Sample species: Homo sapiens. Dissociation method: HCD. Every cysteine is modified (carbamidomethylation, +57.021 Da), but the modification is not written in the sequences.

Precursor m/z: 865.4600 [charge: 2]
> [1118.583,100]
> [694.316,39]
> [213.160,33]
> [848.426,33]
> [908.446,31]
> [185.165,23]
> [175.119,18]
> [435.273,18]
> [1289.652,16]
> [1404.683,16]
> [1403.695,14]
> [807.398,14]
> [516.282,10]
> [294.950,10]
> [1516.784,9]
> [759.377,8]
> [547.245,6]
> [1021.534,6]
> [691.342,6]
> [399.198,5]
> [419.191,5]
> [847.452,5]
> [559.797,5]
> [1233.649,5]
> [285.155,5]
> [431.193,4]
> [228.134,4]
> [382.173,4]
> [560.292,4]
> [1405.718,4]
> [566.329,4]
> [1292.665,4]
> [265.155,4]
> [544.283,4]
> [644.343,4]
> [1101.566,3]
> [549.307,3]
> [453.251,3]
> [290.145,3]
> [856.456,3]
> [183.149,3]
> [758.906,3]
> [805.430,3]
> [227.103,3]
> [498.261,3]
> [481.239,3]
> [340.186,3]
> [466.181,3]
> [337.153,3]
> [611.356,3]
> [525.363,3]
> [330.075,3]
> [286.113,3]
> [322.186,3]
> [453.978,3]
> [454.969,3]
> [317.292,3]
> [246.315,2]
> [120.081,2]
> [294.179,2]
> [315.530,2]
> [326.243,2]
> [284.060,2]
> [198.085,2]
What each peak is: 120.081 immonium F, 185.165 a2+, 213.160 b2+, 290.145 y2+, 326.243 b3+, 419.191 y3+, 547.245 y4+, 559.797 y9++, 694.316 y5+, 759.377 y13++, 807.398 y6+, 856.456 precursor-H2O++, 908.446 y7+, 1021.534 y8+, 1101.566 y9-NH3+, 1118.583 y9+, 1289.652 y11+, 1404.683 y12+
Potential peptides:
1) LVIN[+0.9840]GNPITIFQERD | probable, 95%
Elemental formula: C77H124N20O25 | Precursor mass error: +0.5 ppm | Share of listed intensity explained: 57% | Cleavages seen: 11 of 14 | Source protein: Glyceraldehyde-3-phosphate dehydrogenase (GAPDH, P04406) | Location: 67-81 | Protein's organism: Homo sapiens | Order taken from the database: L1-V2, G5-N6, R14-D15